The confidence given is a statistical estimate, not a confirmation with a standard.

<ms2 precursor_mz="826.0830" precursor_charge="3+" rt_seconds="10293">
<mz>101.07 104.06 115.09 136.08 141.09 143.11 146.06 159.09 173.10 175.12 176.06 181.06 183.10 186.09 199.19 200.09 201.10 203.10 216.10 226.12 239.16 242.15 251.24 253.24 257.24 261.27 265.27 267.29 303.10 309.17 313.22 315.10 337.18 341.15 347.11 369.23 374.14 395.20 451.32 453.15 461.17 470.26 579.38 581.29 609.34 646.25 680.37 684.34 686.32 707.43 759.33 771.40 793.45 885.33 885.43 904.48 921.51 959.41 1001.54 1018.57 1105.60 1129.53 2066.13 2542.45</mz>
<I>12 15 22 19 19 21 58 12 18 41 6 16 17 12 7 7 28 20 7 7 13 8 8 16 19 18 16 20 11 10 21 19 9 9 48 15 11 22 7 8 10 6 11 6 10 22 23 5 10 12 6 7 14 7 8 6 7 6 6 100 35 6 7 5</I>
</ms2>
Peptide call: (ac)-MEASQGLAEVEALSPQLAASYLR
Match probability: 0.99
PTMs: acetylation on the N-terminus
Chemical formula: C107H174N28O37S
Calculated mass: 2475.2315 Da
Precursor error: -1.8 ppm
Intensity explained: 40%
Neutral mass: 2475.227 Da
What each peak is: 1018.57 [y9], 146.06 [a1], 175.12 [y1], 1105.60 [y10], 680.37 [y6], 646.25 [b6], 104.06 [immonium M], 793.45 [y7], 101.07 [immonium Q], 374.14 [b3], 303.10 [b2], 461.17 [b4], 609.34 [y5], 242.15 [internal GLA], 921.51 [y8], 1001.54 [y9-NH3], 959.41 [b9], 759.33 [b7], 904.48 [y8-NH3]

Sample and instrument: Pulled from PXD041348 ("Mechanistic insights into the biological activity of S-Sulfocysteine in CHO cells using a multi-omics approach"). The sample comes from Cricetulus griseus. The proteins were cleaved with trypsin. Instrument | timsTOF Pro.